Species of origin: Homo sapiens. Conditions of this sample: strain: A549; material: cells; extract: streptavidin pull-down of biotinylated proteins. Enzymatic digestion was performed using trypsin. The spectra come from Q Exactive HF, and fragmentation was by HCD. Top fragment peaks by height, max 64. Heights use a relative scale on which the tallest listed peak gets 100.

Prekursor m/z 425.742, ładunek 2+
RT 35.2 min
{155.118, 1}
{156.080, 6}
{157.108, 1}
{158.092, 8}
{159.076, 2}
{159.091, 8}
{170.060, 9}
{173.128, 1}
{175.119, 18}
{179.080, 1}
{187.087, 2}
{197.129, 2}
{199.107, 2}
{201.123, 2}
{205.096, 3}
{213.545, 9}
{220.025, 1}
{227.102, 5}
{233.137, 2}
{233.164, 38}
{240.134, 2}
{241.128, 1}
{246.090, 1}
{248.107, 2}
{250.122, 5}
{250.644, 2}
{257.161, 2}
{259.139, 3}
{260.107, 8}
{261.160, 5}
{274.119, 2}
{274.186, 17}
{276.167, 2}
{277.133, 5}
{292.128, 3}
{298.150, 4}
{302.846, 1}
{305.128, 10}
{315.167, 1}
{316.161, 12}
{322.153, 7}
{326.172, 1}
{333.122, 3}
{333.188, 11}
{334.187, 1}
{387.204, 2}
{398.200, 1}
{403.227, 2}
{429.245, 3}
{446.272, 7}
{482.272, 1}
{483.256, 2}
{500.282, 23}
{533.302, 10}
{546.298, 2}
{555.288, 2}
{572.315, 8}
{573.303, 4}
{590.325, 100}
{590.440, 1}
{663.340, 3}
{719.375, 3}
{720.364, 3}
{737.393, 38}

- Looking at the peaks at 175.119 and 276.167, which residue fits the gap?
  Observed difference: 101.048. Matching residue: threonine (T). Residue mass: 101.048.

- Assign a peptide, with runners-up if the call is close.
  IFSGAVTR
Estimated probability: 95%

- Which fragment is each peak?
  y1-H2O (157.108) | y1-NH3 (158.092) | internal VT-CO (173.128) | y1 (175.119) | internal VT (201.123) | a2 (233.164) | y2-NH3 (259.139) | b2 (261.160) | internal FSG-H2O (274.119) | y2 (276.167) | internal FSG (292.128) | internal SGAV (315.167) | b4-H2O (387.204) | y4-NH3 (429.245) | y4 (446.272) | y6-H2O (572.315) | y6-NH3 (573.303) | y6 (590.325) | y7-NH3 (720.364) | y7 (737.393)

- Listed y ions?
  y1, y2, y4, y6 and y7.

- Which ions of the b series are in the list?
  b2.

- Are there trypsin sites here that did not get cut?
  Zero.